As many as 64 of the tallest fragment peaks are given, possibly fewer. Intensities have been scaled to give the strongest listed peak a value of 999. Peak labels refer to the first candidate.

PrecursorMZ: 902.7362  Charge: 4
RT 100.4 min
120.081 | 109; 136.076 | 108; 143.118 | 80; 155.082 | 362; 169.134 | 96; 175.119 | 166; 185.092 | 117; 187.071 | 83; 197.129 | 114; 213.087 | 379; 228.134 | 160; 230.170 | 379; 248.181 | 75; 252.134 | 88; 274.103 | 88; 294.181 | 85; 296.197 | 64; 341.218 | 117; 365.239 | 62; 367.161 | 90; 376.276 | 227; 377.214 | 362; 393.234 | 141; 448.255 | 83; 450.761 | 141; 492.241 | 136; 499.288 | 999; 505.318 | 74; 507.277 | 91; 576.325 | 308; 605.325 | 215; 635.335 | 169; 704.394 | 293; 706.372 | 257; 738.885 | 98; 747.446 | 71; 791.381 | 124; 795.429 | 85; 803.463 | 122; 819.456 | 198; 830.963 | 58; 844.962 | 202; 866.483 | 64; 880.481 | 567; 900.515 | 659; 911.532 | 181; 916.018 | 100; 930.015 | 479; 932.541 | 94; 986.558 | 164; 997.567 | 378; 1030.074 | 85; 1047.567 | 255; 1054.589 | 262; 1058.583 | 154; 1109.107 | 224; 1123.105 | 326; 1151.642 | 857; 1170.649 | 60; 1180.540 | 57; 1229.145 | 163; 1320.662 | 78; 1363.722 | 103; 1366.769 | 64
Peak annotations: immonium Y = 136.076, PG internal = 155.082, PV-28 internal = 169.134, y1 = 175.119, PD-28 internal = 185.092, DA internal = 187.071, PV internal = 197.129, PD internal = 213.087, cleaved tag = 230.170, PGP internal = 252.134, DAS internal = 274.103, PPV internal = 294.181, PVV internal = 296.197, a1 = 365.239, PDPG internal = 367.161, y3 = 377.214, b1 = 393.234, PGPPV internal = 448.255, y8^2+ = 450.761, y4 = 492.241, y9^2+ = 499.288, b2 = 507.277, y11^2+ = 576.325, y5 = 605.325, b3 = 635.335, y6 = 704.394, b4 = 706.372, b11^2+ = 738.885, b12^2+ = 795.429, y7 = 803.463, b5 = 819.456, b13^2+ = 844.962, b14^2+ = 880.481, y8 = 900.515, b15^2+ = 930.015, b6 = 932.541, b16^2+ = 986.558, y9 = 997.567, b17^2+ = 1030.074, b7 = 1047.567, y10 = 1054.589, b18^2+ = 1058.583, b19^2+ = 1123.105, y11 = 1151.642, b21^2+ = 1229.145, b10 = 1320.662, y13 = 1363.722
Shortlist:
#1 [+229.1629]-YNQAILDASDRLVAVLSGEPDPGPPVVIDTTR | 0.99
Mods: a TMT 6/10/11-plex tag on the N-terminus | Calculated monoisotopic mass: 3606.9096 Da | Error: +1.7 ppm | Explained intensity: 85% | Backbone bonds with an ion: 27 of 31 | Precursor neutral mass: 3606.916 Da

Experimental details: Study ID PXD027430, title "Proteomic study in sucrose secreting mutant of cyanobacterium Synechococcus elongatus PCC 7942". Species: Synechococcus elongatus PCC 7942 = FACHB-805. enzyme=trypsin. Measured on Q Exactive HF.